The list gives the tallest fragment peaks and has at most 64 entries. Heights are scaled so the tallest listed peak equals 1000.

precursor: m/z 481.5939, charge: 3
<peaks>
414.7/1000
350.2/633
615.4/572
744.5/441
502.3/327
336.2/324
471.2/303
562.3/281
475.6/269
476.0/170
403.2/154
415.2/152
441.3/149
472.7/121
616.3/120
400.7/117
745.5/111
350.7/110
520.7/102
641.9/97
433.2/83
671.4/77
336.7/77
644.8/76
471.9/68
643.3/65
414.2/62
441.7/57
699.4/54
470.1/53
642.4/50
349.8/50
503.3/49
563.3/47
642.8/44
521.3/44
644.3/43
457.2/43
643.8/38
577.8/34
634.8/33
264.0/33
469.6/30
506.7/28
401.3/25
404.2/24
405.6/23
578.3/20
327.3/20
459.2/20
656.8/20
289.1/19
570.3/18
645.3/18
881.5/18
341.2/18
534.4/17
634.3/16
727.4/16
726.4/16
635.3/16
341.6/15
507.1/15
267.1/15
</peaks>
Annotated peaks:
b(4)^2+: 414.7
b(3)^2+: 350.2
y(5): 615.4
y(6): 744.5
y(4): 502.3
b(5)^2+: 471.2
b(2): 562.3
p-H2O^3+: 475.6
y(3): 403.2
y(7)^2+: 441.3
y(5) isotope: 616.3
y(6) isotope: 745.5
b(6)^2+: 520.7
b(1): 433.2
a(3): 671.4
b(3): 699.4
y(4) isotope: 503.3
b(2) isotope: 563.3
b(7)^2+: 577.8
b(8)^2+: 634.8
y(3) isotope: 404.2
y(7): 881.5
Putative peptide: (+304.21)-QEHELVNNR
Probability correct: 99%
Modified residues: a TMTpro tag on the N-terminus
Chemical formula: C54[13C]7H100N18[15N]2O20
Monoisotopic mass: 1441.7598 Da
Precursor mass error: +0.0 ppm
Share of listed intensity explained: 68%
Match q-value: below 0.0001
Species: Streptomyces formicae
Measured neutral mass: 1441.760 Da

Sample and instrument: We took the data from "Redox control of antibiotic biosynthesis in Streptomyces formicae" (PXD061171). Source species: Streptomyces formicae. Sample conditions: material: whole-cell biomass; medium: SFM agar; time: 5 days growth. Protein digestion was performed with trypsin. The mass spectrometer used was Orbitrap Eclipse, with CID as the fragmentation method. Expect fragment mass errors of up to 0.5 m/z.